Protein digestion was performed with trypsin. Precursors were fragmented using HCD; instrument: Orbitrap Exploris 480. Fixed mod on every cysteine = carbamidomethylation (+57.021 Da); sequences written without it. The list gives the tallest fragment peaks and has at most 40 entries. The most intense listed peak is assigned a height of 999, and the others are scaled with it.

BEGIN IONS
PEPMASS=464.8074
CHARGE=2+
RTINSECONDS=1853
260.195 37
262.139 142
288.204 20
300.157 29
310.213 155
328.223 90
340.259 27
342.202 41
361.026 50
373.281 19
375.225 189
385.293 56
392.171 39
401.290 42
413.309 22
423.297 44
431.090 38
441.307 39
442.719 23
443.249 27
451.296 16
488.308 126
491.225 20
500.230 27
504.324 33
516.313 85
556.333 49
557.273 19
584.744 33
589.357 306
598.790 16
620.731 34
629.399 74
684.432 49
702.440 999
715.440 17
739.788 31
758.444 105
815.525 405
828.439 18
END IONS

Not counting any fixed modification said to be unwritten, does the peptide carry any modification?
No modification to report.

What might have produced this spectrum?
ILLTILDK (very strong, 99%)

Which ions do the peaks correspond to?
262.14 y2; 310.21 int LLT-18; 328.22 int LLT; 340.26 b3; 342.20 int ILD; 375.23 y3; 413.31 a4; 423.30 b4-18; 441.31 b4; 443.25 int TILD; 488.31 y4; 589.36 y5; 684.43 y6-18; 702.44 y6; 815.53 y7

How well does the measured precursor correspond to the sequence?
Theoretical m/z = 464.8075, thus error = -0.2 ppm.

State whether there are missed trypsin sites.
Zero missed sites.

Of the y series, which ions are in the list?
y2, y3, y4, y5, y6 and y7.